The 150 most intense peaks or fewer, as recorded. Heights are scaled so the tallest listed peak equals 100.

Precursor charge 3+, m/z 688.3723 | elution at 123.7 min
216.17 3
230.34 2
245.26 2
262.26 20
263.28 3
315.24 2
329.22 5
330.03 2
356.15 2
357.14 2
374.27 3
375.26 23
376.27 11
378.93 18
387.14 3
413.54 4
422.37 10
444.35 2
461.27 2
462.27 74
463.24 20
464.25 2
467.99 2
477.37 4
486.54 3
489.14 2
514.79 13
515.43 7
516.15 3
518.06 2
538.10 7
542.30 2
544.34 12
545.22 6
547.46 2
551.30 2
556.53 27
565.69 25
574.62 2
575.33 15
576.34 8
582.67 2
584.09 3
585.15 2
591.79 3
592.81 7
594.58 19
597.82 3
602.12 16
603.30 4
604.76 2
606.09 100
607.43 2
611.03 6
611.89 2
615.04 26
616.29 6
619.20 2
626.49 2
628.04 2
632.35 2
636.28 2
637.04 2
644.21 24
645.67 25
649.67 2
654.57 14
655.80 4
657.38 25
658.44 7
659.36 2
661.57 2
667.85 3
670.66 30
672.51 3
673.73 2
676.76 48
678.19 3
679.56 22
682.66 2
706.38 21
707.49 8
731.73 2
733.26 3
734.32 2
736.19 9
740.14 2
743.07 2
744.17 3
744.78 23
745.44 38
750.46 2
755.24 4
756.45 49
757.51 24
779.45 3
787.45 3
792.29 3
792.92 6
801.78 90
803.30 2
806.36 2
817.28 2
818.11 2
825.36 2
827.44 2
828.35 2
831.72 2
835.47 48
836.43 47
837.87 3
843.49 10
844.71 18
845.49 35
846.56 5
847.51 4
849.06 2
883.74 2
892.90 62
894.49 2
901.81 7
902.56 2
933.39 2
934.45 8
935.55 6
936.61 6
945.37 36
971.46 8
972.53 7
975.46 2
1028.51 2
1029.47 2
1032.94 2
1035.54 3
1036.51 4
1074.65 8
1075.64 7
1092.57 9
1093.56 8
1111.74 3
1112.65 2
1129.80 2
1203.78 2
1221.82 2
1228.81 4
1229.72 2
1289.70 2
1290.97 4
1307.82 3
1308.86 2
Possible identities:
1) [TMT6plex]-ANELVSQGTVEMLSISR [near certain]
Elemental formula: C84[13C]4H152N23[15N]O30S
Monoisotopic mass: 2062.0931 Da
Backbone bonds with an ion: 14 of 16
Source protein: NADH:flavin oxidoreductase (PAPYR_9173, A0ABQ8UEL7)
Position in protein: 402-418
Organism: Paratrimastix pyriformis
Observed mass: 2062.095 Da
Identified fragments: 262.26 is y2 | 375.26 is y3 | 378.93 is b5²⁺ | 422.37 is b6²⁺ | 462.27 is y4 | 463.24 is y4+i | 514.79 is b8²⁺ | 544.34 is b3 | 545.22 is b3+i | 556.53 is b9-H2O²⁺ | 565.69 is b9²⁺ | 575.33 is y5 | 606.09 is b10-H2O²⁺ | 615.04 is b10²⁺ | 654.57 is y12²⁺ | 657.38 is b4 | 658.44 is b4+i | 670.66 is b11-H2O²⁺ | 679.56 is b11²⁺ | 706.38 is y6 | 707.49 is y6+i | 744.78 is b12²⁺ | 756.45 is b5 | 757.51 is b5+i | 801.78 is b13²⁺ | 835.47 is y7 | 843.49 is b6 | 934.45 is y8 | 945.37 is b16²⁺ | 971.46 is b7 | 1028.51 is b8 | 1029.47 is b8+i | 1035.54 is y9 | 1092.57 is y10 | 1093.56 is y10+i | 1228.81 is b10 | 1229.72 is b10+i

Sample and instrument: Sample: Paratrimastix pyriformis. The peptides result from digestion with trypsin. The instrument was Orbitrap Fusion, and the fragmentation method was CID. The fragment scans are low resolution (about ±0.5 m/z).